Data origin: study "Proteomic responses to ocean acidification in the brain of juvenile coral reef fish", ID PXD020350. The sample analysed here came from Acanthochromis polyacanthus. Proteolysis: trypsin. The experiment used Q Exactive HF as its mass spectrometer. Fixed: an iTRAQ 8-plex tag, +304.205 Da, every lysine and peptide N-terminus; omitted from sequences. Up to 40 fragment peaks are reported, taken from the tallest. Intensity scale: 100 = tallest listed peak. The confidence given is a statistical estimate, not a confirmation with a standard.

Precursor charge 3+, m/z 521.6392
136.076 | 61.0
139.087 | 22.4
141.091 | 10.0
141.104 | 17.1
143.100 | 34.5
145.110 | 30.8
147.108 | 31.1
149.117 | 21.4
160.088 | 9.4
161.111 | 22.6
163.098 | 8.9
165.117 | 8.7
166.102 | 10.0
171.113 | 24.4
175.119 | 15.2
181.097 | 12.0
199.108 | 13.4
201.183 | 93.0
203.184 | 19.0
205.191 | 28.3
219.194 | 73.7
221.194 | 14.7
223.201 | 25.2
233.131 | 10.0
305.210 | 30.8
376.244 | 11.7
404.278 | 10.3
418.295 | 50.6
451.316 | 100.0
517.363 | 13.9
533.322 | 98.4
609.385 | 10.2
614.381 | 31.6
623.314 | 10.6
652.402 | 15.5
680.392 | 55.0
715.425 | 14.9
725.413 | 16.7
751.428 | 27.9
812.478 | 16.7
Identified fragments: immonium Y (136.076); int PT-28 (171.113); int PT-18 (181.097); int PT (199.108); tag ion (305.210); b_1 (418.295); y_1 (451.316); b_2 (533.322); y_2 (614.381); a_3 (652.402); b_3 (680.392); y_3 (715.425); b_4 (751.428); y_4 (812.478)
ID: LDFAPTYK
Reliability: 99%
Molecular formula: C60[13C]14H115N15[15N]2O19
Calculated mass: 1561.8966 Da
Precursor error: -0.5 ppm
Explained intensity: 49%
Backbone bonds with an ion: 7 of 7
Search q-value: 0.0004
Measured neutral mass: 1561.896 Da